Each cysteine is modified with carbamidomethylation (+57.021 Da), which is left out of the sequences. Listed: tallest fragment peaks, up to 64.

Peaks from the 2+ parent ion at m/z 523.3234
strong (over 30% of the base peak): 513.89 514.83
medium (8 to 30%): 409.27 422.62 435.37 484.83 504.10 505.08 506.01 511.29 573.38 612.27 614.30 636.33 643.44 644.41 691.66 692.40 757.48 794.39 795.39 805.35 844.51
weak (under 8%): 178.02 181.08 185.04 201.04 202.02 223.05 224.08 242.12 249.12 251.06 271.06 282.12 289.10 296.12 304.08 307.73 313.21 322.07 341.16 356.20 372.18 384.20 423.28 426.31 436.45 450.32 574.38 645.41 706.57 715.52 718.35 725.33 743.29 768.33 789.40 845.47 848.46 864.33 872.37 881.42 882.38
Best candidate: SNSLAFIK[Label:2H(4)]R[Label:13C(6)]
Estimated probability: 99%
PTMs: a SILAC label on K8 and a heavy SILAC label on R9
Formula: C40[13C]6H74[2H]4N14O13
Intensity explained: 42%
Protein's organism: Homo sapiens
Observed mass: 1044.632 Da
Order not fixed by the main ion series: S1-N2
Peaks accounted for:
y_1: 181.08
y_2: 313.21
y_3: 426.31
y_4: 573.38
y_5: 644.41
y_6: 757.48
y_7: 844.51
y_7++: 422.62
b_2: 202.02
b_3: 289.10
y_2-NH3: 296.12
y_3-NH3: 409.27
b_2-NH3: 185.04
b_3-H2O: 271.06
b_4-H2O: 384.20
b_8-NH3: 848.46
precursor-H2O++: 513.89
y_4 13C: 574.38
y_5 13C: 645.41
y_7 13C: 845.47

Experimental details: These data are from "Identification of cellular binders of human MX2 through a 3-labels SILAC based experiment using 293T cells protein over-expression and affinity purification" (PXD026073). The sample was taken from Homo sapiens. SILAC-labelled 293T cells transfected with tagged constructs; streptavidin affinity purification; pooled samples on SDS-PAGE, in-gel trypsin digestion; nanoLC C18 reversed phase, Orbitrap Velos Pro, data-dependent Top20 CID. Peptides were generated by digestion with trypsin. Tandem mass spectra were obtained on LTQ Orbitrap Velos. Fragment m/z values are accurate only to about 0.5.